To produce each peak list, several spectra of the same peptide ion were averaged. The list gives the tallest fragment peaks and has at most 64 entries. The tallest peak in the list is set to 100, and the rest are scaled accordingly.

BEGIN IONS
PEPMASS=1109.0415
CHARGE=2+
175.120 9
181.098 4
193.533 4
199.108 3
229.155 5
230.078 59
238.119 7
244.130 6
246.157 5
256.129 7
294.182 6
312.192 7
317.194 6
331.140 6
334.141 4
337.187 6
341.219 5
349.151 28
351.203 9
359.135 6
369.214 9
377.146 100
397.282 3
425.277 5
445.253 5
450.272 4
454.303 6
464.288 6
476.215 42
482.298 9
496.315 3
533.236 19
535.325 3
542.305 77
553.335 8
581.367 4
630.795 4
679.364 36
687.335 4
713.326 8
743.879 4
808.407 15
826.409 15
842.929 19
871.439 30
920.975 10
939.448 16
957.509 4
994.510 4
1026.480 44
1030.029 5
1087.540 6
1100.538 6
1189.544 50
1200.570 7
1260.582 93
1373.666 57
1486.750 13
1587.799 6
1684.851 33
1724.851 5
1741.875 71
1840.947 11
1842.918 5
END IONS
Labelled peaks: 377.146 is b3, 1260.582 is y12, 542.305 is y6, 1741.875 is y17, 230.078 is b2, 1373.666 is y13, 1189.544 is y11, 1026.480 is y10, 476.215 is b4, 679.364 is y7, 1684.851 is y16, 871.439 is y17(2+), 349.151 is a3, 842.929 is y16(2+), 533.236 is b5, 939.448 is y9, 808.407 is y8, 826.409 is b8-H2O, 1486.750 is y14, 1840.947 is y18, 920.975 is y18(2+), 175.120 is y1, 369.214 is int(GPTL), 713.326 is b7-H2O, 256.129 is int(GPT), 238.119 is int(GPT-H2O), 312.192 is int(PTL), 317.194 is y3, 359.135 is b3-H2O, 1100.538 is precursor-NH3(2+), 1587.799 is y15, 294.182 is int(PTL-H2O), 425.277 is int(PTLI), 1030.029 is y20(2+), 445.253 is y5, 1724.851 is y17-NH3, 246.157 is y2, 687.335 is y13(2+), 181.098 is int(PT-H2O), 743.879 is y14(2+), 994.510 is y19(2+), 957.509 is b9, 630.795 is y12(2+), 496.315 is int(PTLIA), 199.108 is int(PT)
What it could be:
* [Carbamyl]-DAFVGPTLIAYSMEHPGAAAR - 99%
Mods: carbamylation on the N-terminus; Formula: C98H149N27O30S; Calculated monoisotopic mass: 2216.0684 Da; Matched intensity: 90%; Bond coverage: 19 of 20; Protein: Large ribosomal subunit protein uL10 (rplJ, P0A7J3); Species: Escherichia coli; Residues the ladder does not order: G17-A18

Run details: The biological material was derived from Escherichia coli. Fragmentation used: HCD.